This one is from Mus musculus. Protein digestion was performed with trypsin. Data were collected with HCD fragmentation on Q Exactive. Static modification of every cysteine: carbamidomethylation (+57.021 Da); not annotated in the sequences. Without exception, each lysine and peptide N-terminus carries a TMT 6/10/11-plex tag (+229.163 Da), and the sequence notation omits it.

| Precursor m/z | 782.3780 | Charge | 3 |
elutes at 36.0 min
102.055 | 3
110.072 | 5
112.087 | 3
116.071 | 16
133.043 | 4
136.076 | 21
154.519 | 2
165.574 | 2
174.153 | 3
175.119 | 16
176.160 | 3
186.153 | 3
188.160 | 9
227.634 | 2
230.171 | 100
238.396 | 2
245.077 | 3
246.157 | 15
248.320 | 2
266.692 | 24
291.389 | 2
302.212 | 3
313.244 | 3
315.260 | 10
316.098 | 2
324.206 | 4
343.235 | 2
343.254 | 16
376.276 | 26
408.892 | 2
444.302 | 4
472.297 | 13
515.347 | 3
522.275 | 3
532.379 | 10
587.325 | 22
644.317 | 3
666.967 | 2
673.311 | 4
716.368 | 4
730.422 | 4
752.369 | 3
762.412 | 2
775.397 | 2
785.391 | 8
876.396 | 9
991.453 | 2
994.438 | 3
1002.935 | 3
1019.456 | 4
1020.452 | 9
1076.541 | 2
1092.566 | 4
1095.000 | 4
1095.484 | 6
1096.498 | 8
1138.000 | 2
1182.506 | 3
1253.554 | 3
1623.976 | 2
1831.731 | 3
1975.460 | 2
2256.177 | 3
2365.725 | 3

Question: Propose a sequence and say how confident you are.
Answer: LEDECE(+14.02)YACGVEDRK
Reliability: good, 90%

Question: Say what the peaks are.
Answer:
ion	m/z
E immonium	102.055
R-NH3 immonium	112.087
C(cam) immonium	133.043
Y immonium	136.076
whole tag	230.171
y2++	266.692
a1	315.260
y3++	324.206
b1	343.254
y1	376.276
a2	444.302
b2	472.297
y2-NH3	515.347
y2	532.379
b3	587.325
b4	716.368
b5	876.396
b6	1019.456
y7	1092.566
b8	1253.554

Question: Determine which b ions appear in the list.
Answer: b1, b2, b3, b4, b5, b6 and b8.

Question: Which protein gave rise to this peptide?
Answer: Titin (Ttn, A2ASS6), residues 14675 to 14689.

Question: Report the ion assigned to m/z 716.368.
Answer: The annotation at m/z 716.368 is b4, which stands for the first 4 residues (LEDE), charge 1+.